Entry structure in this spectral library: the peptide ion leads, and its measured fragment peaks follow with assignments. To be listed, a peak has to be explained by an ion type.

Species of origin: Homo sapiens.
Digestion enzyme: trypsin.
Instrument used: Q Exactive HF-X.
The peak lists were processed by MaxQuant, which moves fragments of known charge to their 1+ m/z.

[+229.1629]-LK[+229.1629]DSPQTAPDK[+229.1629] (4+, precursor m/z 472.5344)
230.170 -> 100.0 = cleaved tag
376.276 -> 19.9 = y1
442.784 -> 3.1 = b4-H2O 2+
491.303 -> 10.3 = y2
588.355 -> 31.0 = y3
815.539 -> 23.0 = b3
902.571 -> 38.4 = b4
1099.688 -> 6.5 = a6
1127.682 -> 17.8 = b6
1200.736 -> 3.0 = a7
1210.720 -> 12.8 = b7-H2O
1228.729 -> 3.3 = b7
Estimated probability: 99%

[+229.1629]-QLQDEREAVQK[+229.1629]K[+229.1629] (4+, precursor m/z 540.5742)
101.071 -> 2.3 = imm Q
102.055 -> 4.3 = imm E
230.170 -> 46.4 = cleaved tag
330.234 -> 6.1 = a1
358.229 -> 9.6 = b1
376.276 -> 9.0 = y1
471.313 -> 4.8 = b2
599.372 -> 3.5 = b3
714.399 -> 36.5 = b4
861.593 -> 5.7 = y3
960.662 -> 6.2 = y4
1031.698 -> 8.9 = y5
1160.741 -> 10.4 = y6
1316.842 -> 10.6 = y7
1427.871 -> 7.4 = y8-H2O
1445.884 -> 84.5 = y8
1756.024 -> 7.5 = a11
1784.021 -> 4.7 = b11
2159.276 -> 100.0 = precursor
Estimated probability: 99%

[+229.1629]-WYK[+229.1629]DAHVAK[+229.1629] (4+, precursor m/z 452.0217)
110.071 -> 63.6 = imm H
136.076 -> 2.3 = imm Y
230.170 -> 96.7 = cleaved tag
342.224 -> 2.2 = y4 2+
376.276 -> 15.8 = y1
447.313 -> 45.4 = y2
546.381 -> 15.3 = y3
936.570 -> 4.4 = b3
1051.598 -> 100.0 = b4
1094.641 -> 3.5 = a5
1122.635 -> 47.1 = b5
1231.698 -> 15.4 = a6
1259.693 -> 11.2 = b6
Estimated probability: 99%

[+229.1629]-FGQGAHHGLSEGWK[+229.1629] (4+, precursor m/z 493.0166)
101.071 -> 4.0 = imm Q
102.055 -> 9.1 = imm E
110.071 -> 100.0 = imm H
120.081 -> 7.6 = imm F
159.092 -> 63.1 = imm W
195.088 -> 11.1 = internal-HG
217.082 -> 2.9 = internal-SE
230.171 -> 68.9 = cleaved tag
376.276 -> 87.5 = y1
377.239 -> 3.3 = b1
434.260 -> 4.6 = b2
545.329 -> 13.5 = y2-NH3
562.320 -> 6.0 = b3
562.356 -> 8.1 = y2
619.341 -> 13.2 = b4
619.377 -> 7.8 = y3
662.383 -> 10.6 = a5
690.378 -> 26.7 = b5
799.442 -> 18.7 = a6
827.437 -> 31.0 = b6
936.501 -> 9.8 = a7
964.495 -> 7.7 = b7
1003.501 -> 4.0 = b8-H2O
1021.516 -> 29.8 = b8
1203.622 -> 4.9 = b10-H2O
Estimated probability: 99%